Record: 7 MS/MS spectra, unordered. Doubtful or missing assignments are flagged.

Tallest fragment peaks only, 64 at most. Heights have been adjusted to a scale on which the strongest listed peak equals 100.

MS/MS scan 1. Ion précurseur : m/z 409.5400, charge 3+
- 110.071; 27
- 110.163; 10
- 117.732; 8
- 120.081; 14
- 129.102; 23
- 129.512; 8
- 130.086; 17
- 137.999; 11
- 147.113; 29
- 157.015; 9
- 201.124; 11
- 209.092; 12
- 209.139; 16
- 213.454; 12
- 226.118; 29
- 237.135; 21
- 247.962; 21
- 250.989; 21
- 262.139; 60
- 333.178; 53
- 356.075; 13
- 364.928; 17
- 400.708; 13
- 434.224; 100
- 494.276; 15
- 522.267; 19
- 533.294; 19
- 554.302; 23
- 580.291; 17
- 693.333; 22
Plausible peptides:
1. HVGDLGN[Deamidated]VTADK - 0.70
2. HVGDLGNVTADK via the M+1 peak - 0.25
Peak identities under the best match:
- 110.071; 27 immonium H
- 110.163; 10 ?
- 117.732; 8 ?
- 120.081; 14 ?
- 129.102; 23 y1-H2O
- 129.512; 8 ?
- 130.086; 17 y1-NH3
- 137.999; 11 ?
- 147.113; 29 y1
- 157.015; 9 ?
- 201.124; 11 int VT
- 209.092; 12 ?
- 209.139; 16 a2
- 213.454; 12 ?
- 226.118; 29 ?
- 237.135; 21 b2
- 247.962; 21 ?
- 250.989; 21 ?
- 262.139; 60 y2
- 333.178; 53 y3
- 356.075; 13 ?
- 364.928; 17 ?
- 400.708; 13 y8-H2O(2+)
- 434.224; 100 y4
- 494.276; 15 ?
- 522.267; 19 b5
- 533.294; 19 y5
- 554.302; 23 ?
- 580.291; 17 ?
- 693.333; 22 ?

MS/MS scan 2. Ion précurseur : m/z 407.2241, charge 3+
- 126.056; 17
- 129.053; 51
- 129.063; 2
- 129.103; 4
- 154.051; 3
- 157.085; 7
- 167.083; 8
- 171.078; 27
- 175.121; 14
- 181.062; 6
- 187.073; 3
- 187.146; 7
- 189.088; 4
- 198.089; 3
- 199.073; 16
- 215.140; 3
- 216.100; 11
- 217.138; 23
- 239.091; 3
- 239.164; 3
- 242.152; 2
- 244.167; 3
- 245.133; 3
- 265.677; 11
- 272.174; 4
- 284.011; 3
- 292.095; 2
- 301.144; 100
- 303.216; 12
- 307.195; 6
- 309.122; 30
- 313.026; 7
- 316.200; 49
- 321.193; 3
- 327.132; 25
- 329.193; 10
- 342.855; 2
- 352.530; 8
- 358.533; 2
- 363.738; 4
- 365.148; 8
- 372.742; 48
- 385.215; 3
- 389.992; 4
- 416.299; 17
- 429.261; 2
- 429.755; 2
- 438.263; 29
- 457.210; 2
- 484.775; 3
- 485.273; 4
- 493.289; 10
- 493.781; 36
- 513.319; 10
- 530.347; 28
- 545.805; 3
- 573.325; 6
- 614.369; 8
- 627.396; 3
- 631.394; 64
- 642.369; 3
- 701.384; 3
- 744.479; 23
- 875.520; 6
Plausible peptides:
1. ESQMLTNLKR - 0.99
Peak identities:
- 126.056; 17 ?
- 129.053; 51 ?
- 129.063; 2 ?
- 129.103; 4 ?
- 154.051; 3 ?
- 157.085; 7 ?
- 167.083; 8 ?
- 171.078; 27 ?
- 175.121; 14 y1
- 181.062; 6 ?
- 187.073; 3 ?
- 187.146; 7 int LT-CO
- 189.088; 4 a2
- 198.089; 3 int SQ-H2O
- 199.073; 16 b2-H2O
- 215.140; 3 int LT
- 216.100; 11 int SQ
- 217.138; 23 int ML-CO
- 239.091; 3 ?
- 239.164; 3 ?
- 242.152; 2 ?
- 244.167; 3 ?
- 245.133; 3 int ML
- 265.677; 11 y4(2+)
- 272.174; 4 ?
- 284.011; 3 ?
- 292.095; 2 ?
- 301.144; 100 ?
- 303.216; 12 y2
- 307.195; 6 y5-H2O(2+)
- 309.122; 30 ?
- 313.026; 7 ?
- 316.200; 49 y5(2+)
- 321.193; 3 ?
- 327.132; 25 b3-H2O
- 329.193; 10 ?
- 342.855; 2 ?
- 352.530; 8 ?
- 358.533; 2 ?
- 363.738; 4 y6-H2O(2+)
- 365.148; 8 ?
- 372.742; 48 y6(2+)
- 385.215; 3 ?
- 389.992; 4 ?
- 416.299; 17 y3
- 429.261; 2 y7-H2O(2+)
- 429.755; 2 y7-NH3(2+)
- 438.263; 29 y7(2+)
- 457.210; 2 ?
- 484.775; 3 ?
- 485.273; 4 ?
- 493.289; 10 y8-H2O(2+)
- 493.781; 36 y8-NH3(2+)
- 513.319; 10 y4-NH3
- 530.347; 28 y4
- 545.805; 3 y9(2+)
- 573.325; 6 ?
- 614.369; 8 y5-NH3
- 627.396; 3 ?
- 631.394; 64 y5
- 642.369; 3 ?
- 701.384; 3 ?
- 744.479; 23 y6
- 875.520; 6 y7

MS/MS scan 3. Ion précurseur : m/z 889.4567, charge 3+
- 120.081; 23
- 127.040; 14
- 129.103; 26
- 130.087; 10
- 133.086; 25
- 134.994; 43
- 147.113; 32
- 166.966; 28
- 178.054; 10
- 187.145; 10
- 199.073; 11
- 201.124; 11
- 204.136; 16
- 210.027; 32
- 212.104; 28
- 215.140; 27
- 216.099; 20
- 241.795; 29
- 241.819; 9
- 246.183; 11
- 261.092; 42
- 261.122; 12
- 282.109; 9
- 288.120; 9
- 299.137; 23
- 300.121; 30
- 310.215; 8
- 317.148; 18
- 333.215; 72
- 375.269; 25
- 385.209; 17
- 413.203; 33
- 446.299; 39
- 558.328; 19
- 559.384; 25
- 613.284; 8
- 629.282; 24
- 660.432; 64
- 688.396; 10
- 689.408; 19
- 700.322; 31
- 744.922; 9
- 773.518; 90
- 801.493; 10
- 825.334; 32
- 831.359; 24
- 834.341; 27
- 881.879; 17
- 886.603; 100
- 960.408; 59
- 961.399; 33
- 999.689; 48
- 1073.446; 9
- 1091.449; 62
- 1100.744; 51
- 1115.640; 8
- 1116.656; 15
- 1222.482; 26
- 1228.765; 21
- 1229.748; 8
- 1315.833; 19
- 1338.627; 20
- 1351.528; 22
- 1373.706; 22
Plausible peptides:
1. SPDLSEAMEMMESQTLLLTLLSVK - 0.99
Peak identities:
- 120.081; 23 ?
- 127.040; 14 ?
- 129.103; 26 y1-H2O
- 130.087; 10 y1-NH3
- 133.086; 25 ?
- 134.994; 43 ?
- 147.113; 32 y1
- 166.966; 28 ?
- 178.054; 10 ?
- 187.145; 10 ?
- 199.073; 11 ?
- 201.124; 11 int LS
- 204.136; 16 ?
- 210.027; 32 ?
- 212.104; 28 ?
- 215.140; 27 y4-NH3(2+)
- 216.099; 20 int SQ
- 241.795; 29 ?
- 241.819; 9 ?
- 246.183; 11 y2
- 261.092; 42 int ME
- 261.122; 12 ?
- 282.109; 9 b3-H2O
- 288.120; 9 int SEA
- 299.137; 23 int SQT-H2O
- 300.121; 30 b3
- 310.215; 8 ?
- 317.148; 18 int SQT
- 333.215; 72 y3
- 375.269; 25 ?
- 385.209; 17 a4
- 413.203; 33 b4
- 446.299; 39 y4
- 558.328; 19 ?
- 559.384; 25 y5
- 613.284; 8 int PDLSEA
- 629.282; 24 b6
- 660.432; 64 y6
- 688.396; 10 ?
- 689.408; 19 ?
- 700.322; 31 b7
- 744.922; 9 ?
- 773.518; 90 y7
- 801.493; 10 ?
- 825.334; 32 ?
- 831.359; 24 b8
- 834.341; 27 ?
- 881.879; 17 ?
- 886.603; 100 y8
- 960.408; 59 b9
- 961.399; 33 ?
- 999.689; 48 y9
- 1073.446; 9 b10-H2O
- 1091.449; 62 b10
- 1100.744; 51 y10
- 1115.640; 8 ?
- 1116.656; 15 ?
- 1222.482; 26 b11
- 1228.765; 21 ?
- 1229.748; 8 ?
- 1315.833; 19 y12
- 1338.627; 20 ?
- 1351.528; 22 b12
- 1373.706; 22 ?

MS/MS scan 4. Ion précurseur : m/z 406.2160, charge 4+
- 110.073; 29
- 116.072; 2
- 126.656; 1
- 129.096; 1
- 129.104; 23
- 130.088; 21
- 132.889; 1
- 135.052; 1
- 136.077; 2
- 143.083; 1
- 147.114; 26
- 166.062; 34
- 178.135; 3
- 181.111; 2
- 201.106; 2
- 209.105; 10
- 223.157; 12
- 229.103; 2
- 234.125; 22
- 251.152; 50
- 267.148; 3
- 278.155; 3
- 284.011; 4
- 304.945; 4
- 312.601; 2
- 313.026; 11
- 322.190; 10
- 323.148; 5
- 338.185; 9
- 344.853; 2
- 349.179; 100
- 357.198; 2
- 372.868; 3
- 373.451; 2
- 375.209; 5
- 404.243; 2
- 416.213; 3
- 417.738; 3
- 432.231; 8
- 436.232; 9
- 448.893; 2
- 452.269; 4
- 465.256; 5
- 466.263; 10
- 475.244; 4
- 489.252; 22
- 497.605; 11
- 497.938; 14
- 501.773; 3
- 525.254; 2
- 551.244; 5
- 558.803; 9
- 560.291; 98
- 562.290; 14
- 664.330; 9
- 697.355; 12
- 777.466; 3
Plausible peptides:
1. MPPRKDSIHAGGPMK - 0.99
Peak identities:
- 110.073; 29 immonium H
- 116.072; 2 ?
- 126.656; 1 ?
- 129.096; 1 ?
- 129.104; 23 y1-H2O
- 130.088; 21 y1-NH3
- 132.889; 1 ?
- 135.052; 1 ?
- 136.077; 2 ?
- 143.083; 1 ?
- 147.114; 26 y1
- 166.062; 34 ?
- 178.135; 3 ?
- 181.111; 2 int HA-CO
- 201.106; 2 a2
- 209.105; 10 int HA
- 223.157; 12 int IH-CO
- 229.103; 2 b2
- 234.125; 22 ?
- 251.152; 50 int IH
- 267.148; 3 ?
- 278.155; 3 y2
- 284.011; 4 ?
- 304.945; 4 ?
- 312.601; 2 ?
- 313.026; 11 ?
- 322.190; 10 int IHA
- 323.148; 5 int HAGG
- 338.185; 9 int SIH
- 344.853; 2 ?
- 349.179; 100 y7(2+)
- 357.198; 2 y3-H2O
- 372.868; 3 ?
- 373.451; 2 ?
- 375.209; 5 y3
- 404.243; 2 ?
- 416.213; 3 ?
- 417.738; 3 ?
- 432.231; 8 y4
- 436.232; 9 ?
- 448.893; 2 ?
- 452.269; 4 ?
- 465.256; 5 y13(3+)
- 466.263; 10 ?
- 475.244; 4 ?
- 489.252; 22 y5
- 497.605; 11 y14(3+)
- 497.938; 14 y14(3+)+i
- 501.773; 3 ?
- 525.254; 2 ?
- 551.244; 5 ?
- 558.803; 9 ?
- 560.291; 98 y6
- 562.290; 14 y11-NH3(2+)
- 664.330; 9 ?
- 697.355; 12 y7
- 777.466; 3 ?

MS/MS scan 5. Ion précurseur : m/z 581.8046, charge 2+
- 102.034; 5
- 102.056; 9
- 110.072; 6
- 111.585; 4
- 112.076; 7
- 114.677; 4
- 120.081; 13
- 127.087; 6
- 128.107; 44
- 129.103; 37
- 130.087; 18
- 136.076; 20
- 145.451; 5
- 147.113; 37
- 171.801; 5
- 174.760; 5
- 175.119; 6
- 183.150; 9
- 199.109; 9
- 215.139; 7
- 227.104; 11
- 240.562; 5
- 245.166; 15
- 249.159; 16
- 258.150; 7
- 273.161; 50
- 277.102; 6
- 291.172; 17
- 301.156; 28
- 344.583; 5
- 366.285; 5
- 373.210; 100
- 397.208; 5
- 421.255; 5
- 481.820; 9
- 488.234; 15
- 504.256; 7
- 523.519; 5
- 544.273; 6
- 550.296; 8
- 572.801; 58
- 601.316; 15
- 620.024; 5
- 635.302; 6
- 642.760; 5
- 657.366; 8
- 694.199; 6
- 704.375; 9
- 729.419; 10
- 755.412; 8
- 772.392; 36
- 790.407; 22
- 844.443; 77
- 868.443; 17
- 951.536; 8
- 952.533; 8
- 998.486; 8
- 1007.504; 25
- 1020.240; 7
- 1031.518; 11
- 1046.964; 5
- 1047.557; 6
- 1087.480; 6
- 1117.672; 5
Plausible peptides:
1. [Acetyl]-LYDKIDPEK - 0.99
Peak identities:
- 102.034; 5 ?
- 102.056; 9 immonium E
- 110.072; 6 ?
- 111.585; 4 ?
- 112.076; 7 ?
- 114.677; 4 ?
- 120.081; 13 ?
- 127.087; 6 ?
- 128.107; 44 a1
- 129.103; 37 y1-H2O
- 130.087; 18 y1-NH3
- 136.076; 20 immonium Y
- 145.451; 5 ?
- 147.113; 37 y1
- 171.801; 5 ?
- 174.760; 5 ?
- 175.119; 6 ?
- 183.150; 9 ?
- 199.109; 9 int PE-CO
- 215.139; 7 ?
- 227.104; 11 int PE
- 240.562; 5 ?
- 245.166; 15 ?
- 249.159; 16 ?
- 258.150; 7 ?
- 273.161; 50 ?
- 277.102; 6 ?
- 291.172; 17 a2
- 301.156; 28 b2-H2O
- 344.583; 5 ?
- 366.285; 5 ?
- 373.210; 100 y3
- 397.208; 5 ?
- 421.255; 5 ?
- 481.820; 9 ?
- 488.234; 15 y4
- 504.256; 7 y8(2+)
- 523.519; 5 ?
- 544.273; 6 b4-H2O
- 550.296; 8 ?
- 572.801; 58 prec-H2O(2+)
- 601.316; 15 y5
- 620.024; 5 ?
- 635.302; 6 ?
- 642.760; 5 ?
- 657.366; 8 b5-H2O
- 694.199; 6 ?
- 704.375; 9 ?
- 729.419; 10 y6
- 755.412; 8 ?
- 772.392; 36 b6-H2O
- 790.407; 22 b6
- 844.443; 77 y7
- 868.443; 17 ?
- 951.536; 8 ?
- 952.533; 8 ?
- 998.486; 8 b8-H2O
- 1007.504; 25 y8
- 1020.240; 7 ?
- 1031.518; 11 ?
- 1046.964; 5 ?
- 1047.557; 6 ?
- 1087.480; 6 ?
- 1117.672; 5 ?

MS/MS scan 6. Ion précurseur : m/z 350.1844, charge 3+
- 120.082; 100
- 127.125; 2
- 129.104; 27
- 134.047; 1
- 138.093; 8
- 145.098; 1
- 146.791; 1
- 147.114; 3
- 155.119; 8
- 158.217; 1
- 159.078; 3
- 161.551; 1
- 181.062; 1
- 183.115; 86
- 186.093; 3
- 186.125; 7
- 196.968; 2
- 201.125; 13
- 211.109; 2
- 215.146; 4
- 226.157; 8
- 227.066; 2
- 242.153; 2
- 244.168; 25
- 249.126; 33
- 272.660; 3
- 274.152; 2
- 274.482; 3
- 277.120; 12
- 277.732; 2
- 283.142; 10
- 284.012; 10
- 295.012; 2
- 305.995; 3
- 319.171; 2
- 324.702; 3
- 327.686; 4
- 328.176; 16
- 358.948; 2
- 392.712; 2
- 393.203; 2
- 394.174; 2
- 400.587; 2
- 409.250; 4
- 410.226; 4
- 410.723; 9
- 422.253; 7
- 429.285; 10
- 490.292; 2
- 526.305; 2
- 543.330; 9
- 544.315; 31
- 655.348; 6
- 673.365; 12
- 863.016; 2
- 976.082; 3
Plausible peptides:
1. EVFEN[Deamidated]GKPK - 0.99
Peak identities:
- 120.082; 100 immonium F
- 127.125; 2 ?
- 129.104; 27 y1-H2O
- 134.047; 1 ?
- 138.093; 8 ?
- 145.098; 1 ?
- 146.791; 1 ?
- 147.114; 3 y1
- 155.119; 8 ?
- 158.217; 1 ?
- 159.078; 3 ?
- 161.551; 1 ?
- 181.062; 1 ?
- 183.115; 86 ?
- 186.093; 3 ?
- 186.125; 7 int GK
- 196.968; 2 ?
- 201.125; 13 a2
- 211.109; 2 b2-H2O
- 215.146; 4 y4(2+)
- 226.157; 8 y2-H2O
- 227.066; 2 ?
- 242.153; 2 ?
- 244.168; 25 y2
- 249.126; 33 int FE-CO
- 272.660; 3 y5(2+)
- 274.152; 2 ?
- 274.482; 3 ?
- 277.120; 12 int FE
- 277.732; 2 ?
- 283.142; 10 ?
- 284.012; 10 ?
- 295.012; 2 ?
- 305.995; 3 ?
- 319.171; 2 ?
- 324.702; 3 ?
- 327.686; 4 ?
- 328.176; 16 y6-H2O(2+)
- 358.948; 2 ?
- 392.712; 2 ?
- 393.203; 2 ?
- 394.174; 2 ?
- 400.587; 2 ?
- 409.250; 4 ?
- 410.226; 4 ?
- 410.723; 9 ?
- 422.253; 7 ?
- 429.285; 10 y4
- 490.292; 2 ?
- 526.305; 2 ?
- 543.330; 9 ?
- 544.315; 31 y5
- 655.348; 6 y6-H2O
- 673.365; 12 ?
- 863.016; 2 ?
- 976.082; 3 ?

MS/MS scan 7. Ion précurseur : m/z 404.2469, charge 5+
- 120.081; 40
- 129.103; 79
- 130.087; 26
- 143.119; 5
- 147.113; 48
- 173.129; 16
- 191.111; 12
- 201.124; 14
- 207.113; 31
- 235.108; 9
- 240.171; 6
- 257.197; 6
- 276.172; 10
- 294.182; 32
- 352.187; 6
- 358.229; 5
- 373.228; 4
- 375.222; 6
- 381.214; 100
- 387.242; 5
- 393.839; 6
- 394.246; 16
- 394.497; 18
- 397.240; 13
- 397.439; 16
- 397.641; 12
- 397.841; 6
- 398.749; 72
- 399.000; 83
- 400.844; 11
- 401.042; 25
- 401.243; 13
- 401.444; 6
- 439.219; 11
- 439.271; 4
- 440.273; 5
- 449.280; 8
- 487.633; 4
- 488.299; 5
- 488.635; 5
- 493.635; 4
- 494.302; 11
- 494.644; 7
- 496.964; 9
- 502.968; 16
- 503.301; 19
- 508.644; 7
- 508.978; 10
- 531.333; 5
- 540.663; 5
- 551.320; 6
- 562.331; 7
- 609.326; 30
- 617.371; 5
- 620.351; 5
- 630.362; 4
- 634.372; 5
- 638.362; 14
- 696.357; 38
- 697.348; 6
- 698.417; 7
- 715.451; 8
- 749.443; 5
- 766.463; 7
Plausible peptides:
1. KKFSFKKPFKLSGLSFK - 0.99
Peak identities:
- 120.081; 40 immonium F
- 129.103; 79 b2(2+)
- 130.087; 26 y1-NH3
- 143.119; 5 ?
- 147.113; 48 y1
- 173.129; 16 int LS-CO
- 191.111; 12 y3(2+)
- 201.124; 14 int LS
- 207.113; 31 int FS-CO
- 235.108; 9 int FS
- 240.171; 6 b2-NH3
- 257.197; 6 b2
- 276.172; 10 y2-H2O
- 294.182; 32 y2
- 352.187; 6 ?
- 358.229; 5 ?
- 373.228; 4 ?
- 375.222; 6 y10(3+)
- 381.214; 100 y3
- 387.242; 5 b3-NH3
- 393.839; 6 ?
- 394.246; 16 ?
- 394.497; 18 ?
- 397.240; 13 ?
- 397.439; 16 ?
- 397.641; 12 ?
- 397.841; 6 ?
- 398.749; 72 ?
- 399.000; 83 ?
- 400.844; 11 prec-NH3(5+)
- 401.042; 25 prec-NH3(5+)+i
- 401.243; 13 prec-NH3(5+)+2i
- 401.444; 6 prec-NH3(5+)+3i
- 439.219; 11 ?
- 439.271; 4 b7-NH3(2+)
- 440.273; 5 y8(2+)
- 449.280; 8 ?
- 487.633; 4 ?
- 488.299; 5 ?
- 488.635; 5 ?
- 493.635; 4 ?
- 494.302; 11 y4
- 494.644; 7 ?
- 496.964; 9 ?
- 502.968; 16 ?
- 503.301; 19 ?
- 508.644; 7 b13(3+)
- 508.978; 10 b13(3+)+i
- 531.333; 5 ?
- 540.663; 5 ?
- 551.320; 6 y5
- 562.331; 7 y10(2+)
- 609.326; 30 ?
- 617.371; 5 y11-H2O(2+)
- 620.351; 5 b5-H2O
- 630.362; 4 int PFKLSG
- 634.372; 5 ?
- 638.362; 14 b5
- 696.357; 38 ?
- 697.348; 6 ?
- 698.417; 7 ?
- 715.451; 8 ?
- 749.443; 5 b6-NH3
- 766.463; 7 b6

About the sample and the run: Sampled organism(s): Homo sapiens. The protein sample was treated with trypsin for digestion. Peptide fragmentation: HCD.